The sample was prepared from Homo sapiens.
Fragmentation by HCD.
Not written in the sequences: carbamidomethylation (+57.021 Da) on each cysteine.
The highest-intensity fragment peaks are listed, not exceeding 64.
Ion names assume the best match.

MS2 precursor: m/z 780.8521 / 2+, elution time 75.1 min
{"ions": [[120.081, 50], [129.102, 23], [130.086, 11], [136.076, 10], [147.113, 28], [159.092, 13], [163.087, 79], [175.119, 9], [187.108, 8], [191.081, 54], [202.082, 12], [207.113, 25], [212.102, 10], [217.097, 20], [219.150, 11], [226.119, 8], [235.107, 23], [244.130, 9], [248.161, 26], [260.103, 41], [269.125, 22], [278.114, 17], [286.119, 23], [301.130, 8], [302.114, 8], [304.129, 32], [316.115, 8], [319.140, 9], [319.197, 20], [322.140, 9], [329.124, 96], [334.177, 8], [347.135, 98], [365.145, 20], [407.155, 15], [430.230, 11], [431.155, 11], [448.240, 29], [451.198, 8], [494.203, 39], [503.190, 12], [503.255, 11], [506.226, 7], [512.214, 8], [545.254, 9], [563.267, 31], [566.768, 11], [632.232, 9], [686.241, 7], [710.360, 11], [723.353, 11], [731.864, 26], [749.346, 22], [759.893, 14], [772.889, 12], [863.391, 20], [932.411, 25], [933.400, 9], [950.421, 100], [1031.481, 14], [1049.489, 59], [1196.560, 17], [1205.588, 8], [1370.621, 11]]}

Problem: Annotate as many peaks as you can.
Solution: 147.113 -> y1, 248.161 -> y2, 319.197 -> y3, 448.240 -> y4, 563.267 -> y5, 749.346 -> y6, 863.391 -> y7, 950.421 -> y8, 1049.489 -> y9, 1196.560 -> y10, 1370.621 -> y12, 191.081 -> b1, 278.114 -> b2, 365.145 -> b3, 512.214 -> b4, 129.102 -> y1-H2O, 130.086 -> y1-NH3, 430.230 -> y4-H2O, 545.254 -> y5-H2O, 932.411 -> y8-H2O, 933.400 -> y8-NH3, 1031.481 -> y9-H2O, 260.103 -> b2-H2O, 347.135 -> b3-H2O, 494.203 -> b4-H2O, 163.087 -> a1, 187.108 -> internal VS, 202.082 -> internal SN, 207.113 -> internal SF-CO, 217.097 -> internal SF-H2O, 235.107 -> internal SF, 301.130 -> internal NW, 302.114 -> internal WD, 304.129 -> internal SSF-H2O, 316.115 -> internal DEA, 322.140 -> internal SSF, 334.177 -> internal SFV, 431.155 -> internal WDE, 503.190 -> internal SNWD, 120.081 -> imm F, 159.092 -> imm W

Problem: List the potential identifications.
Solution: (carb)-FSSFVSNWDEATK
Chance of being right: 0.99
Other candidates: none

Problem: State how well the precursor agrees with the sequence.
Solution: The expected m/z is 780.8519, making the error +0.3 ppm.

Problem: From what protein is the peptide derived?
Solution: Ribosomal L1 domain-containing protein 1 (RSL1D1, O76021), residues 264 to 276.

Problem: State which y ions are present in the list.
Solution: y1, y2, y3, y4, y5, y6, y7, y8, y9, y10 and y12.

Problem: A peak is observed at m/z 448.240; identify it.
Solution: m/z 448.240 represents y4, namely the last 4 residues (EATK), charge 1+.